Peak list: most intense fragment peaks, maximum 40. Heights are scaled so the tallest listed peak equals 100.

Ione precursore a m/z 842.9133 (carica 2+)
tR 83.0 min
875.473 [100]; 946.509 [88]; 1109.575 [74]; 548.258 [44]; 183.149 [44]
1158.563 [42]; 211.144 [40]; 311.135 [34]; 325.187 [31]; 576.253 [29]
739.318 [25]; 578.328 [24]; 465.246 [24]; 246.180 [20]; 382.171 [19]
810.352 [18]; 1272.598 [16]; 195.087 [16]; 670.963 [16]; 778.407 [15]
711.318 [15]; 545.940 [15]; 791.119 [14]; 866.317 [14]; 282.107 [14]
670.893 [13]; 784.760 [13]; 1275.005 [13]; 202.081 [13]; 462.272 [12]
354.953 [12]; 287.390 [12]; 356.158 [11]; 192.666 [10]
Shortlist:
- [Gln->pyro-Glu]-QAQAGHYAPAIQQYR - strong
Modifications: cyclisation to pyroglutamate on the N-terminus; Explained intensity: 54%; Bond coverage: 5 of 14; Protein: Tetratricopeptide repeat protein (CT0071, Q8KG97); Protein's organism: Chlorobaculum tepidum; Precursor neutral mass: 1683.812 Da
What each peak is:
875.473 [100] "y7"; 946.509 [88] "y8"; 1109.575 [74] "y9"; 548.258 [44] "a6"; 183.149 [44] "none"
1158.563 [42] "none"; 211.144 [40] "none"; 311.135 [34] "b3"; 325.187 [31] "none"; 576.253 [29] "b6"
739.318 [25] "b7"; 578.328 [24] "none"; 465.246 [24] "y8-NH3++"; 246.180 [20] "none"; 382.171 [19] "b4"
810.352 [18] "b8"; 1272.598 [16] "none"; 195.087 [16] "int(GH)"; 670.963 [16] "none"; 778.407 [15] "none"
711.318 [15] "a7"; 545.940 [15] "none"; 791.119 [14] "none"; 866.317 [14] "none"; 282.107 [14] "none"
670.893 [13] "none"; 784.760 [13] "none"; 1275.005 [13] "none"; 202.081 [13] "none"; 462.272 [12] "none"
354.953 [12] "none"; 287.390 [12] "none"; 356.158 [11] "none"; 192.666 [10] "none"

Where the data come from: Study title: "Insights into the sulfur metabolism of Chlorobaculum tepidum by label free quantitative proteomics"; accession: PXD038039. Material from Chlorobaculum tepidum TLS was analysed. Sample conditions: material: whole cell lysate; time: 40 hours post incubation. Proteolytic enzyme: trypsin. Fragmentation was done with HCD.